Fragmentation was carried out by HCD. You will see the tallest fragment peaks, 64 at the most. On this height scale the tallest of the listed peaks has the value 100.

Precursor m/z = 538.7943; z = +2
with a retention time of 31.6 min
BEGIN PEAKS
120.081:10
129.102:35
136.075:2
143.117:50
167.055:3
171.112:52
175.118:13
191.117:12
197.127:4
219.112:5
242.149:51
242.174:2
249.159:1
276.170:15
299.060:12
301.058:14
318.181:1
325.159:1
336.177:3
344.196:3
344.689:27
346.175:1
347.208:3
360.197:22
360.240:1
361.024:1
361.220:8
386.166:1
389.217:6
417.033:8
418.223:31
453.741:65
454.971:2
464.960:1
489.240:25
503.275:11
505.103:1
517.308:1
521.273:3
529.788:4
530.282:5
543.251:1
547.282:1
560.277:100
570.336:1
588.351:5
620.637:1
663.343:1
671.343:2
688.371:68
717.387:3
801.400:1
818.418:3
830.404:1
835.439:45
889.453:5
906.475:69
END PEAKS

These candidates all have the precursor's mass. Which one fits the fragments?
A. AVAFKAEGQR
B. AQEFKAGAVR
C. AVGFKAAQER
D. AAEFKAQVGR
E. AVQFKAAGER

A: AVAFKAEGQR.

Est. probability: 99%
What each peak is:
- y1, 175.12
- y3, 360.20
- y4, 489.24
- y5, 560.28
- y6, 688.37
- y6++, 344.69
- y7, 835.44
- y7++, 418.22
- y8, 906.48
- y8++, 453.74
- y9++, 503.28
- b2, 171.11
- b3, 242.15
- b4, 389.22
- b5, 517.31
- b6, 588.35
- b7, 717.39
- y5-NH3, 543.25
- y6-NH3, 671.34
- y6-NH3++, 336.18
- y7-NH3, 818.42
- y8-NH3, 889.45
- b6-H2O, 570.34
- a2, 143.12
- a4, 361.22
- prec-H2O++, 529.79
- prec-NH3++, 530.28
- AF-CO internal, 191.12
- AF internal, 219.11
- FK internal, 276.17
- VAF internal, 318.18
- AFK internal, 347.21
- AEGQ internal, 386.17
- immonium F, 120.08